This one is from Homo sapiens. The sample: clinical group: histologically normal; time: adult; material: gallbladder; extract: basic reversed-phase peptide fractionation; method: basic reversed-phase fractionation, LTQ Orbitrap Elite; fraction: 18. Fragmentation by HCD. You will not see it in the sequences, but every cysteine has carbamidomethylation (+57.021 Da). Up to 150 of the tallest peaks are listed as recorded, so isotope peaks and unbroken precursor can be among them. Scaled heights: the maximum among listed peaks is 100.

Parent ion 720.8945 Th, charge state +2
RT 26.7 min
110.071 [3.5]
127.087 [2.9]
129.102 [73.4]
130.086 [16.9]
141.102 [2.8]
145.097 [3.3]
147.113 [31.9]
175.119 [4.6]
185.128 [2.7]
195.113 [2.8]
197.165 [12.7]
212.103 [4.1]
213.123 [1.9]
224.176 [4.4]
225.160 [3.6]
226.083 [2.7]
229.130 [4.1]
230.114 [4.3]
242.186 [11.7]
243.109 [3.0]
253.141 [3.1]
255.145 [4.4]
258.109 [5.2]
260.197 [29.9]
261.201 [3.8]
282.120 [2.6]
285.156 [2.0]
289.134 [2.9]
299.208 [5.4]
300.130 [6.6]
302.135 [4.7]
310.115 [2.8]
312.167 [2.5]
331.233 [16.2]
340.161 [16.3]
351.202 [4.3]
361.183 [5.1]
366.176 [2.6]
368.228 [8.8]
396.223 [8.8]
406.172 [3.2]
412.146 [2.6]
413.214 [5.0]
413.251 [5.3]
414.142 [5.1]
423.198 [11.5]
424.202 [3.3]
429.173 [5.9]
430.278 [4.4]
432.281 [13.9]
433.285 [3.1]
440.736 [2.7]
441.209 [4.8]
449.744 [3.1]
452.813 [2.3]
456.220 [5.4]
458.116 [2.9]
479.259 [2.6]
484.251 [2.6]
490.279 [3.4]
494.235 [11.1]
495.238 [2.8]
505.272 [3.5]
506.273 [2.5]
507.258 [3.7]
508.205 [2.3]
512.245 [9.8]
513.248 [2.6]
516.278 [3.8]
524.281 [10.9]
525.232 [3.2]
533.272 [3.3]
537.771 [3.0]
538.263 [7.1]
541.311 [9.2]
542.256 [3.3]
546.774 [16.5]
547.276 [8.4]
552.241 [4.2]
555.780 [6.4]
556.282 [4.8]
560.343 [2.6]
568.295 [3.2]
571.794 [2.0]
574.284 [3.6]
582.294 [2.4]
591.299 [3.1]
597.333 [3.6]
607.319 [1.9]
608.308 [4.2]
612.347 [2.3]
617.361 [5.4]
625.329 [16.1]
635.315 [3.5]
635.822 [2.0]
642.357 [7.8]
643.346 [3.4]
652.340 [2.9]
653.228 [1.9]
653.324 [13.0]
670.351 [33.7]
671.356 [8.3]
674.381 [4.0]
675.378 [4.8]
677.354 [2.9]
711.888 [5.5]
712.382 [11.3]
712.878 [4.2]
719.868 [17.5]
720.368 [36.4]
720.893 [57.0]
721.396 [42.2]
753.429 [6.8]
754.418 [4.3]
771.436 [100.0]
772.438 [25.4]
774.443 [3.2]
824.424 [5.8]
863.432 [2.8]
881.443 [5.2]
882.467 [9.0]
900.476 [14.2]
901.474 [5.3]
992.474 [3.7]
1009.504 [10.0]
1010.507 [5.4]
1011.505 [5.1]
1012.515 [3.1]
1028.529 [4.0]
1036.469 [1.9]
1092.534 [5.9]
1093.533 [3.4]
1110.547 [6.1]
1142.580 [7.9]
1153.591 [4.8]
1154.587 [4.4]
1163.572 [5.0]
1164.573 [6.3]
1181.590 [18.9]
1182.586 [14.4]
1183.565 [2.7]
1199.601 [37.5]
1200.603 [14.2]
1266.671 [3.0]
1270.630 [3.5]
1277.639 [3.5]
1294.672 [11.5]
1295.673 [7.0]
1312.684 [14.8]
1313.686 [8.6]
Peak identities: 129.102 [y1-H2O], 130.086 [y1-NH3], 147.113 [y1], 185.128 [internal AL], 212.103 [internal PGG], 224.176 [b2-H2O], 225.160 [b2-NH3], 230.114 [internal QT], 242.186 [b2], 243.109 [internal NQ], 258.109 [internal QE], 260.197 [y2], 261.201 [y2 iso1], 285.156 [internal LGN], 299.208 [b3], 300.130 [internal GNQ], 331.233 [y3], 340.161 [internal PGGQ], 396.223 [b4-NH3], 413.214 [internal LGNQ], 413.251 [b4], 429.173 [internal GNQE], 432.281 [y4], 433.285 [y4 iso1], 441.209 [internal PGGQT], 512.245 [internal PGGQTA], 513.248 [internal PGGQTA iso1], 524.281 [b5-NH3], 541.311 [b5], 546.774 [b11-H2O^2], 547.276 [b11-H2O^2 iso1], 555.780 [b11^2], 556.282 [b11^2 iso1], 560.343 [y5], 571.794 [y11^2], 582.294 [b12-H2O^2], 591.299 [b12^2], 617.361 [y6], 642.357 [a6], 652.340 [b6-H2O], 653.324 [b6-NH3], 670.351 [b6], 671.356 [b6 iso1], 674.381 [y7], 711.888 [p-H2O^2], 712.382 [p-NH3^2], 712.878 [p-NH3^2 iso1], 720.893 [p^2], 721.396 [p^2 iso1], 753.429 [y8-H2O], 771.436 [y8], 772.438 [y8 iso1], 824.424 [b8], 863.432 [b9-H2O], 881.443 [b9], 882.467 [y9-H2O], 900.476 [y9], 901.474 [y9 iso1], 992.474 [b10-NH3], 1009.504 [b10], 1010.507 [b10 iso1], 1011.505 [b10 iso2], 1012.515 [b10 iso3], 1028.529 [y10], 1092.534 [b11-H2O], 1093.533 [b11-H2O iso1], 1110.547 [b11], 1142.580 [y11], 1153.591 [a12], 1154.587 [a12 iso1], 1163.572 [b12-H2O], 1164.573 [b12-NH3], 1181.590 [b12], 1182.586 [b12 iso1], 1199.601 [y12], 1200.603 [y12 iso1], 1266.671 [a13], 1277.639 [b13-NH3], 1294.672 [b13], 1295.673 [b13 iso1], 1312.684 [y13], 1313.686 [y13 iso1]
Candidate sequences:
* KLGNQEPGGQTALK [near certain, 99%]
Modifications: none | Precursor error: +0.8 ppm | Matched intensity: 75% | Bonds covered: 13 of 13 | Taxon: Homo sapiens